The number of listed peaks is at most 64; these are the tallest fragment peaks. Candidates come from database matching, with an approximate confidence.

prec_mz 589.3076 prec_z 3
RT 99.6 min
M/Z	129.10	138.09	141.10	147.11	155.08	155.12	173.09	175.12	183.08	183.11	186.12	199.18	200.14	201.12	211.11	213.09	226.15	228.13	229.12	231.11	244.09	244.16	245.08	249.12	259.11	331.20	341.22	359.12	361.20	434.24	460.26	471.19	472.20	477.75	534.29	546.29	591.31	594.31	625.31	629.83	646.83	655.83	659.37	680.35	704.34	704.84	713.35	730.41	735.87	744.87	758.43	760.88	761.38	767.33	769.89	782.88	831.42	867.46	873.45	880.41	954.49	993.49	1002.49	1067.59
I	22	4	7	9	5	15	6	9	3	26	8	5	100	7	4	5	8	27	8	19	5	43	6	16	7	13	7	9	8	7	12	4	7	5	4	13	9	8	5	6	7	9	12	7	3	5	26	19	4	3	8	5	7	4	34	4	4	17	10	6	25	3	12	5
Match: NLLDENLSHALSQSPK
Est. probability: 99%
Modified residues: none | Theoretical neutral mass: 1764.9006 Da | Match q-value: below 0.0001 | Protein: Desmoplakin b (LOC115591463, A0A671W225) | Protein positions: 2614-2629 | Residues whose order the peaks leave open: N1-L2, S12-Q13
Peak identities: [(129.10, "y1-18"), (147.11, "y1"), (183.11, "internal LS-18"), (200.14, "a2"), (201.12, "internal LS"), (211.11, "b2-17"), (226.15, "y2-18"), (228.13, "b2"), (229.12, "internal LD"), (244.09, "internal EN"), (244.16, "y2"), (245.08, "internal DE"), (331.20, "y3"), (341.22, "b3"), (359.12, "internal DEN"), (434.24, "y8(2+)"), (472.20, "internal LDEN"), (477.75, "y9(2+)"), (534.29, "y10(2+)"), (546.29, "y5"), (591.31, "y11(2+)"), (646.83, "y12-18(2+)"), (655.83, "y12(2+)"), (659.37, "y6"), (704.34, "y13-18(2+)"), (704.84, "y13-17(2+)"), (713.35, "y13(2+)"), (730.41, "y7"), (760.88, "y14-18(2+)"), (761.38, "y14-17(2+)"), (769.89, "y14(2+)"), (867.46, "y8"), (954.49, "y9"), (1067.59, "y10")]
Further peaks fit a co-eluting peptide: EFETAGKEDGLQVWR (3+), giving y1 175.12, y2 361.20, y3 460.26, y6 758.43, y7 873.45, y8 1002.49

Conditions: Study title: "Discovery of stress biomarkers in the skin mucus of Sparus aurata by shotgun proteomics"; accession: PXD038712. The sample originates from Sparus aurata. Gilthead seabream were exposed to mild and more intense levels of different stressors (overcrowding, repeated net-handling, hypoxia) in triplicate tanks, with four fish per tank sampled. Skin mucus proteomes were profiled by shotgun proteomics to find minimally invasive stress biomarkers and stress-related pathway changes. The sample: material: skin mucus; treatment: hypoxia. Digest: trypsin. Spectra were acquired on Q Exactive.